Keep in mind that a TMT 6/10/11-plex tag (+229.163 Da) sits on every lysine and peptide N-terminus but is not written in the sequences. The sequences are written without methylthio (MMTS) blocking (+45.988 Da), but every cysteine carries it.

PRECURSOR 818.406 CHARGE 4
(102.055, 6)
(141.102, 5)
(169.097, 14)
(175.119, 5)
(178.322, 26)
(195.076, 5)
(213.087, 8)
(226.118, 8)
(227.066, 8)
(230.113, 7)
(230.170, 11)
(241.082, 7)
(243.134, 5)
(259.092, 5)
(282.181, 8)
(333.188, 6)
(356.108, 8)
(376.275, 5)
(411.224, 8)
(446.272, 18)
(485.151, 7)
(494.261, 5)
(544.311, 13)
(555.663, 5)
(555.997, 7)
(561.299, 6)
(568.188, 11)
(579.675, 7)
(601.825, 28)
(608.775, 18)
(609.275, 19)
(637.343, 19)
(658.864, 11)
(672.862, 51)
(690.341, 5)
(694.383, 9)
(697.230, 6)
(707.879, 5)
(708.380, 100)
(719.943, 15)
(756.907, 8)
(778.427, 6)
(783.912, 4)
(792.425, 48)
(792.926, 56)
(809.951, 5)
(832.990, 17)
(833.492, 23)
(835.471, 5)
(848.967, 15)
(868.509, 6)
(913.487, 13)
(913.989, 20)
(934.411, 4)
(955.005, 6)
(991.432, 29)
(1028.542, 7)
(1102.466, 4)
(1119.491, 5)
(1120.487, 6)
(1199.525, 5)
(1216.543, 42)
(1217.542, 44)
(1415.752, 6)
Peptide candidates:
  EGAGKADDAAAPALETQPQGDEEDIASR, confident
Mods: only the fixed ones; Formula: C130[13C]8H222N36[15N]2O53; Calculated monoisotopic mass: 3269.6054 Da; Matched intensity: 76%; Bond coverage: 18 of 27; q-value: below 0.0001; Measured neutral mass: 3269.595 Da
Peak assignments: 102.055 imm. E, 141.102 AP-CO internal, 169.097 AP internal, 175.119 y1, 226.118 QP internal, 230.113 TQ internal, 230.170 cleaved tag, 241.082 EE-H2O internal, 243.134 LE internal, 259.092 EE internal, 282.181 PAL internal, 333.188 y3, 411.224 PALE internal, 446.272 y4, 544.311 b7(2+), 561.299 y5, 601.825 b8(2+), 608.775 y11(2+), 609.275 y11(2+) 13C, 637.343 b9(2+), 672.862 b10(2+), 690.341 y6, 708.380 b11(2+), 756.907 b12(2+), 783.912 b13-NH3(2+), 792.425 b13(2+), 792.926 b13(2+) 13C, 848.967 b14(2+), 913.487 b15(2+), 913.989 b15(2+) 13C, 934.411 y8, 955.005 b16-H2O(2+), 991.432 y9, 1102.466 y10-NH3, 1119.491 y10, 1120.487 y10 13C, 1199.525 y11-NH3, 1216.543 y11, 1217.542 y11 13C, 1415.752 b11

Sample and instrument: This sample is of Mus musculus origin. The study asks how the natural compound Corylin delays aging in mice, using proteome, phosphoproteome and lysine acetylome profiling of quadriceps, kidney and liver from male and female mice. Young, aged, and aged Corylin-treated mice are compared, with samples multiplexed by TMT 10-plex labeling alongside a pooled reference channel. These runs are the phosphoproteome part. Digestion of the proteins employed trypsin. Instrument used: Orbitrap Fusion Lumos.